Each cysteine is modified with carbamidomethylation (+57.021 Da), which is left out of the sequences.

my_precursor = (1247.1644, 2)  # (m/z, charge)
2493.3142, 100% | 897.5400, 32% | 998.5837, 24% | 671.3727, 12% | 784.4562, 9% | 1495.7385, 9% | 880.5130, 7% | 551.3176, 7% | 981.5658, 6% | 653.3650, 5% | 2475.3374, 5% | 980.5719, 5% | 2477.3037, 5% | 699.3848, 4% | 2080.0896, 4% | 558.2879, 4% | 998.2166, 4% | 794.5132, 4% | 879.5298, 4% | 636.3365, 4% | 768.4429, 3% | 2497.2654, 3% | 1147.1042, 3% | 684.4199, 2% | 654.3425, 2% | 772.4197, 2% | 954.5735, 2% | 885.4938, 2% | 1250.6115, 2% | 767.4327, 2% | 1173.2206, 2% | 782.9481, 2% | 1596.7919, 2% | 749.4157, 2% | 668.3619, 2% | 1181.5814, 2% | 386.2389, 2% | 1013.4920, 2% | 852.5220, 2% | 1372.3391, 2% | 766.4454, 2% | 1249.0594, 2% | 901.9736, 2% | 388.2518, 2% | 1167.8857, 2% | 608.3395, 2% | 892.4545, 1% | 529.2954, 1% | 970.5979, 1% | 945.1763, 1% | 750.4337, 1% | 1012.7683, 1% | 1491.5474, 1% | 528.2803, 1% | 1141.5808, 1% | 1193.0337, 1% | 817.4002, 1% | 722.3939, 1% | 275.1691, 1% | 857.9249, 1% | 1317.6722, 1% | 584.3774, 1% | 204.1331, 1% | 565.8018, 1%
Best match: VTNVGSLLLTPQENESLFSFLGK (90%)
Monoisotopic mass: 2492.3163 Da | Mass error: -0.8 ppm | Backbone bonds with an ion: 10 of 22 | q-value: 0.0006 | Source protein: Actin nucleation-promoting factor WASL (Wasl, Q91YD9) | Position in protein: 11-33 | Protein's organism: Mus musculus | Measured neutral mass: 2492.314 Da | Order not shown by the fragments: V1-T2, N3-V4, G5-S6, P11-E13, N14-F18, S19-L21, G22-K23
Peak labels: y2 = 204.1331, y5 = 551.3176, y10 = 1141.5808, y13 = 1495.7385, y14 = 1596.7919, y19 = 2080.0896, y21++ = 1147.1042, b6 = 558.2879, b7 = 671.3727, b8 = 784.4562, b9 = 897.5400, b10 = 998.5837, b7-H2O = 653.3650, b7-NH3 = 654.3425, b8-H2O = 766.4454, b8-NH3 = 767.4327, b9-H2O = 879.5298, b9-NH3 = 880.5130, b10-H2O = 980.5719, b10-NH3 = 981.5658, precursor = 2493.3142

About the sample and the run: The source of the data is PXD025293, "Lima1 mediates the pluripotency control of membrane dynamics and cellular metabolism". Organism: Mus musculus. Recorded for this sample: treatment: proximity-dependent biotinylation of Lima1 interactors; extract: anti-biotin antibody enrichment of biotinylated peptides. The proteins were cleaved with trypsin. Which instrument? timsTOF Pro. Fragment peaks have been charge-reduced to 1+ wherever their charge could be determined.